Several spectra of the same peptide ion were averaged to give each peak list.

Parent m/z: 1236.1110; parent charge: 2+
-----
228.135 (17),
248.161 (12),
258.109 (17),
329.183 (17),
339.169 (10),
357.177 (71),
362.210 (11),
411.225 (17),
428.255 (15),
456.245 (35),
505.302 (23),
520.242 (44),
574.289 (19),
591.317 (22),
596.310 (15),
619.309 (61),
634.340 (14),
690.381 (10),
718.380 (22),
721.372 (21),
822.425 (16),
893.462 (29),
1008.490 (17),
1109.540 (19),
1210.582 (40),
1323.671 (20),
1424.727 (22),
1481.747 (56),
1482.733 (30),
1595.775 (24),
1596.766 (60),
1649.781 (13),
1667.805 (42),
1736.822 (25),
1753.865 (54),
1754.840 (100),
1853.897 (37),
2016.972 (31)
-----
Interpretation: VGAEVYVSANGTLTTDATSEGTVTK (99%)
Mods: none
Calculated monoisotopic mass: 2470.2075 Da
Intensity explained: 76%
Annotation: 1754.84 [y18 13C] | 357.18 [b4] | 619.31 [b6] | 1481.75 [y15] | 1753.87 [y18] | 1210.58 [y12] | 456.25 [b5] | 1482.73 [y15 13C] | 893.46 [y9] | 1736.82 [y18-NH3] | 1595.78 [y16] | 505.30 [y5] | 591.32 [a6] | 1424.73 [y14] | 718.38 [b7] | 721.37 [y7] | 1323.67 [y13] | 1109.54 [y11] | 258.11 [int. GAE] | 1008.49 [y10] | 228.14 [b3] | 329.18 [a4] | 822.43 [y8] | 428.26 [a5] | 634.34 [y6] | 1649.78 [b17] | 248.16 [y2] | 362.21 [int. VYV] | 339.17 [b4-H2O] | 690.38 [a7]

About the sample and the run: Species sampled: Escherichia coli. Peptide fragmentation: HCD.